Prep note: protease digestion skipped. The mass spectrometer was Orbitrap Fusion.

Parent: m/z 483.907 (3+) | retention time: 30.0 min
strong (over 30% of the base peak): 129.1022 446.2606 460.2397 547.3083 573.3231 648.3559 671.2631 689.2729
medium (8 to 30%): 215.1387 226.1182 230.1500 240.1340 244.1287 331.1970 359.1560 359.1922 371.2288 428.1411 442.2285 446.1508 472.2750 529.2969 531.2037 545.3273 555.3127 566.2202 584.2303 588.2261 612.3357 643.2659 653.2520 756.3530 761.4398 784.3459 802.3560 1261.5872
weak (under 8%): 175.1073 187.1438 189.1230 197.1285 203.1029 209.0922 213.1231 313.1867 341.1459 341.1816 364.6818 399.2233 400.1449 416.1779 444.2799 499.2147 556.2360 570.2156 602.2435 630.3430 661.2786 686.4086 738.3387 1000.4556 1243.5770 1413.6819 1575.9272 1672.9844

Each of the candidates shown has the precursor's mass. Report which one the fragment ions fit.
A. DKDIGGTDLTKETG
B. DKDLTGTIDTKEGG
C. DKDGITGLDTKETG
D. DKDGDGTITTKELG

D, that is, DKDGDGTITTKELG. The matched b and y ions number 4 for A, 2 for B, 3 for C and 13 for D.

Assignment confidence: 99%
Annotation: 175.11 = int. TT-CO, 187.14 = int. TI-CO, 189.12 = y2, 197.13 = int. TI-H2O, 203.10 = int. TT, 215.14 = int. TI, 226.12 = b2-H2O, 230.15 = int. TK, 244.13 = b2, 313.19 = int. TTK-H2O, 331.20 = int. TTK, 341.15 = b3-H2O, 341.18 = int. TKE-H2O, 359.16 = b3, 359.19 = int. TKE, 371.23 = int. KEL, 416.18 = b4, 444.28 = int. ITTK, 446.26 = y4, 460.24 = int. TTKE, 472.28 = int. TKEL, 529.30 = y5-H2O, 531.20 = b5, 547.31 = y5, 570.22 = b6-H2O, 588.23 = b6, 630.34 = y6-H2O, 648.36 = y6, 661.28 = a7, 671.26 = b7-H2O, 689.27 = b7, 761.44 = y7, 784.35 = b8-H2O, 802.36 = b8, 1243.58 = b12-H2O, 1261.59 = b12